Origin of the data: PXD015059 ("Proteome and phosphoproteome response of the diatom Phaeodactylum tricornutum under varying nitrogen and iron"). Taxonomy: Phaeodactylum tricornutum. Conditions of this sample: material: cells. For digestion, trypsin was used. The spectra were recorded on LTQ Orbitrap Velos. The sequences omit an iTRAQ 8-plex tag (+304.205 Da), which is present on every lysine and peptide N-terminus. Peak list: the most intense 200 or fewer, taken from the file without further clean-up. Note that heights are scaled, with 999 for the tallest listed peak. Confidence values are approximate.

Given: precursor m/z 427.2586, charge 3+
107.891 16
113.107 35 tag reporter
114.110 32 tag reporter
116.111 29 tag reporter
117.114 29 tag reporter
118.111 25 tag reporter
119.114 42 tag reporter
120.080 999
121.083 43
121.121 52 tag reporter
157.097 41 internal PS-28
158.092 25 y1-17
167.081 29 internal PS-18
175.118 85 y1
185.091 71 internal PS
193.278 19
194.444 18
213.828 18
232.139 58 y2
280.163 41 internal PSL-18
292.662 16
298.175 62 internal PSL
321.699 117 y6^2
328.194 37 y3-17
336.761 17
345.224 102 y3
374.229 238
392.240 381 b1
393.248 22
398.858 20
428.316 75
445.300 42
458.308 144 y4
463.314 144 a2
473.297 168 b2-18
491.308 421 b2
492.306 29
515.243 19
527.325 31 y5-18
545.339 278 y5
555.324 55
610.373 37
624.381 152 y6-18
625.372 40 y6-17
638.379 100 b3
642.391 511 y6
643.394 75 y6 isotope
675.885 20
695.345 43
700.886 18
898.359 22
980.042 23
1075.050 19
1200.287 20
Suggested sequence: SVFPSLIGR
Est. probability: 0.99
Alternatives: nothing close
PTMs: only the fixed ones
Molecular formula: C52[13C]7H98N15[15N]O15
Monoisotopic mass: 1278.7603 Da
Share of listed intensity explained: 64%
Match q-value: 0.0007
Measured neutral mass: 1278.754 Da
Order not fixed by the main ion series: none